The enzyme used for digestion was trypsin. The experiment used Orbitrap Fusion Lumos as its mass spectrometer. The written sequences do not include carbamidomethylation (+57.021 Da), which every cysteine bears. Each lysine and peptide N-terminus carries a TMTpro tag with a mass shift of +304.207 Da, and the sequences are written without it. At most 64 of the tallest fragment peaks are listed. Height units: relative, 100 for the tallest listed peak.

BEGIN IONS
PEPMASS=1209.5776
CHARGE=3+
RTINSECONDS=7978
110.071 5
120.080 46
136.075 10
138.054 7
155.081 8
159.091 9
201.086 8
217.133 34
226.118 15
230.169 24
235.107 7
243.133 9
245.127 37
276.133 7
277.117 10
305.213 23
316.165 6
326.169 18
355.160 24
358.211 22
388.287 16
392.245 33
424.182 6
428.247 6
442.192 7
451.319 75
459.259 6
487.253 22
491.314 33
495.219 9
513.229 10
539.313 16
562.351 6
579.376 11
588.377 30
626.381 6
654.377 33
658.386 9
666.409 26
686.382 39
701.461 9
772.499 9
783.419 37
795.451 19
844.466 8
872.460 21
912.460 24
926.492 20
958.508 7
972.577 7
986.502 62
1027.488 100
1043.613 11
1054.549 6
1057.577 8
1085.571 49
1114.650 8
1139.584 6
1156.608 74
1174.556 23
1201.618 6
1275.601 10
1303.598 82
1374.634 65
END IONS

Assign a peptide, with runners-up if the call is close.
SVYEEDFEAPFLEMSAEFFQMESQK
Confidence in the match: high

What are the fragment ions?
imm(F): 120.080
imm(Y): 136.075
internal EA: 201.086
internal PF-CO: 217.133
internal LE: 243.133
internal PF: 245.127
internal FQ: 276.133
internal FE: 277.117
tag ion: 305.213
internal APF: 316.165
internal PFL: 358.211
b1: 392.245
internal EFF: 424.182
y1: 451.319
internal PFLE: 487.253
b2: 491.314
internal AEFF: 495.219
y2-NH3: 562.351
y2: 579.376
a3: 626.381
b3: 654.377
y3: 666.409
b4: 783.419
y4: 795.451
b5: 912.460
y5: 926.492
b6: 1027.488
y6: 1054.549
b7: 1174.556
y7: 1201.618
a8: 1275.601
b8: 1303.598
b9: 1374.634

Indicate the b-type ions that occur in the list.
b1, b2, b3, b4, b5, b6, b7, b8 and b9.

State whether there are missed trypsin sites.
Missed cleavages: none.